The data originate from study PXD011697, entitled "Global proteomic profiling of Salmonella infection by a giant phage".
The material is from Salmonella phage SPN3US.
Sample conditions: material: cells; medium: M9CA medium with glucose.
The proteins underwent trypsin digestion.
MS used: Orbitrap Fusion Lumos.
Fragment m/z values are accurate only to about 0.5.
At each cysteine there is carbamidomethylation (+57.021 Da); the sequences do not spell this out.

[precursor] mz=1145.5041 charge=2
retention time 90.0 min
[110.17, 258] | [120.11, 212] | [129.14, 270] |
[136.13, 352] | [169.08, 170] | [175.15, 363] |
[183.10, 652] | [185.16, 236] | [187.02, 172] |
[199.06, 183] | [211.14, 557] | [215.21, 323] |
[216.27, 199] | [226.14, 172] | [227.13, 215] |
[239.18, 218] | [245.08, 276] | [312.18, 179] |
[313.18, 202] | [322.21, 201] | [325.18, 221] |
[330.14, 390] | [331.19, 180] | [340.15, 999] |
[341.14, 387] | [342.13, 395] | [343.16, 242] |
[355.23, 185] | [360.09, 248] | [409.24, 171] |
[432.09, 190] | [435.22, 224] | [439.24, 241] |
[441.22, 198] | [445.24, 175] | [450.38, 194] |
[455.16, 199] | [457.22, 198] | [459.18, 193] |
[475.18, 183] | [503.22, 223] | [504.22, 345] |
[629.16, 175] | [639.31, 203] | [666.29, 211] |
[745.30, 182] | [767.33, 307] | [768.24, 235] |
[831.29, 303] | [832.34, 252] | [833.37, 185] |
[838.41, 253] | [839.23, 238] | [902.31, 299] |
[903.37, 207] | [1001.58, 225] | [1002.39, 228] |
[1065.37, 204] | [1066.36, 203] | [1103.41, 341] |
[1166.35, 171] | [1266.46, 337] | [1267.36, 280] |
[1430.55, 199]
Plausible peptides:
* VDDEPLEYYTYASFM[Oxidation]QFR (very strong)
Mods: oxidation on M15; Elemental formula: C105H144N22O34S; Precursor mass error: +0.0 ppm; Cleavages seen: 10 of 17; Neutral mass: 2288.994 Da; Residues the ladder does not order: V1-D2, P5-Y9, S13-M15
Annotated peaks: {"330.14": "b(3)+", "175.15": "y(1)+", "136.13": "imm. Y", "215.21": "b(2)+", "831.29": "y(6)+", "902.31": "y(7)+", "120.11": "imm. F", "903.37": "y(7)+ isotope", "1065.37": "y(8)+", "322.21": "y(2)+", "441.22": "b(4)-H2O+", "450.38": "y(3)+", "459.18": "b(4)+", "312.18": "b(3)-H2O+", "187.02": "a(2)+", "1166.35": "y(9)+"}